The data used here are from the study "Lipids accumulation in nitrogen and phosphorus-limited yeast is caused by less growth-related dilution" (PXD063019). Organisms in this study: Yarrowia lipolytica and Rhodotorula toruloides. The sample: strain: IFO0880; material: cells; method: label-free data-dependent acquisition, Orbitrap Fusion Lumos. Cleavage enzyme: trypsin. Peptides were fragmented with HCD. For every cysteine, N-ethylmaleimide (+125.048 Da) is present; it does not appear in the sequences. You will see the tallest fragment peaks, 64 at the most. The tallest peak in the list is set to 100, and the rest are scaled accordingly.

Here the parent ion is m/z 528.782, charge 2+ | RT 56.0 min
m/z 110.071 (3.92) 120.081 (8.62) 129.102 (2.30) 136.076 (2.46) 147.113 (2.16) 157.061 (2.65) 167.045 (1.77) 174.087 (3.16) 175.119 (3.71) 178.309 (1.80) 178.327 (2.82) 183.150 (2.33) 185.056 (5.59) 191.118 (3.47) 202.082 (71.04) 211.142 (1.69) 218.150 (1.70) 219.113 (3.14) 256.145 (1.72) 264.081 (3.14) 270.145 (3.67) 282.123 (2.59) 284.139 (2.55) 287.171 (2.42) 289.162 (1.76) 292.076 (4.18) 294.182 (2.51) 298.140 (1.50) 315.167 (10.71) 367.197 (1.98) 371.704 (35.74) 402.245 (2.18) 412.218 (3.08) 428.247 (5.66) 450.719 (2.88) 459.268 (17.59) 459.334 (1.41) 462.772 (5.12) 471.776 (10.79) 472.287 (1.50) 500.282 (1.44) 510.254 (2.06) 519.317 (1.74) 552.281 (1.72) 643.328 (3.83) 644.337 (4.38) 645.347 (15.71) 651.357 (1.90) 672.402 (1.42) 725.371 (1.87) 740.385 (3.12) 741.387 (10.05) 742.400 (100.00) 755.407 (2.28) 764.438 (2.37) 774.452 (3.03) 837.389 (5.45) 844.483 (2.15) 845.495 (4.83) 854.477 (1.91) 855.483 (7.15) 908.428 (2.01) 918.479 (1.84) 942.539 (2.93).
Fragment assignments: 175.12 = y1 +R | 289.16 = y2 +N | 402.25 = y3 +L | 459.27 = y4 +G | 645.35 = y5 +W | 742.40 = y6 +P | 371.70 = y6^2 | 855.48 = y7 +L | 428.25 = y7^2 | 202.08 = b2 +SN | 315.17 = b3 +L | 412.22 = b4 +P | 725.37 = y6-NH3 | 185.06 = b2-NH3 | 298.14 = b3-NH3 | 174.09 = a2 | 287.17 = a3 | 183.15 = internal LP-CO | 211.14 = internal LP | 256.15 = internal PW-CO | 284.14 = internal PW
Suggested sequence: SNLPWGLNR
Posterior probability: 99%
Competing matches: none
Calculated mass: 1055.5512 Da
Share of listed intensity explained: 68%
Cleavages seen: 7 of 8
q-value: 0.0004
Protein's organism: Rhodotorula toruloides
Neutral mass: 1055.549 Da
Order not shown by the fragments: S1-N2